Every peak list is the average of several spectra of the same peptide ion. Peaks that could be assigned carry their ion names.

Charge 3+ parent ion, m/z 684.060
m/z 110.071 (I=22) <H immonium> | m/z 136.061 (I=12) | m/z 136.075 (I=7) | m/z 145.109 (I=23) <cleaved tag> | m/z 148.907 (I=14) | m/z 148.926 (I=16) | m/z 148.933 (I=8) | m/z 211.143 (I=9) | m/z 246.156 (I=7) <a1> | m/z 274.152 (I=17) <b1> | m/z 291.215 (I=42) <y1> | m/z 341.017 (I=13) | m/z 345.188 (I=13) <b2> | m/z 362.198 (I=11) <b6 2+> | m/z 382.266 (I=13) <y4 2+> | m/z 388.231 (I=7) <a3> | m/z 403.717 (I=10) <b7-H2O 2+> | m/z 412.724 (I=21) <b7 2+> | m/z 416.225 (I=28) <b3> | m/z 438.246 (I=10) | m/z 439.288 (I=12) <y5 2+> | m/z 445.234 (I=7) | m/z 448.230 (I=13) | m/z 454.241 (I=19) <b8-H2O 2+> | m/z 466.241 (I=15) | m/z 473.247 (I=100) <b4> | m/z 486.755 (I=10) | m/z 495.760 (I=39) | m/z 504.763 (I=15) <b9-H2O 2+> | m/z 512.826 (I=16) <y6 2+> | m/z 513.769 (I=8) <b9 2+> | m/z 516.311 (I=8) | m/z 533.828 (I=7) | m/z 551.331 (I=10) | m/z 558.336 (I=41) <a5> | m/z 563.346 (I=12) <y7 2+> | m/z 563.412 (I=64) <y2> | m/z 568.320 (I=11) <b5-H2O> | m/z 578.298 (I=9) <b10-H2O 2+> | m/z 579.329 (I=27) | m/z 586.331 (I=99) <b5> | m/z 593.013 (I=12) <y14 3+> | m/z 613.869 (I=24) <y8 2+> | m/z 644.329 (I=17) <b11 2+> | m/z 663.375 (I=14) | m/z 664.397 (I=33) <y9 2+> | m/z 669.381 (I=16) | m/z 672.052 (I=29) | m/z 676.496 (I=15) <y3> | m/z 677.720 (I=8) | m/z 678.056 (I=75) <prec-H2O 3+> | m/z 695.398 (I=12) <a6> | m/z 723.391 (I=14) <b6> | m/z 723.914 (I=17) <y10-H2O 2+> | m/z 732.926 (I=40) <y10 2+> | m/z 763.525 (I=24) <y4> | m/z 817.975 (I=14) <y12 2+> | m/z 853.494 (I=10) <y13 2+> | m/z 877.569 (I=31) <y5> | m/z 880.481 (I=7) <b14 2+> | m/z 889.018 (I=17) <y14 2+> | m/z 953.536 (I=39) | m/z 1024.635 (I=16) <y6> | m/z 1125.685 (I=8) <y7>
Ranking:
1. [iTRAQ4plex]-EAAGIHTTTFNSIK[iTRAQ4plex]K[iTRAQ4plex]: 99%
PTMs: an iTRAQ 4-plex tag on the N-terminus, an iTRAQ 4-plex tag on K14 and an iTRAQ 4-plex tag on K15; Chemical formula: C83[13C]9H152N23[15N]3O26; Source protein: Actin-1 (ACT1, Q8I4X0); Organism: Plasmodium falciparum

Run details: The sample was sourced from Plasmodium falciparum. Fragmentation by HCD.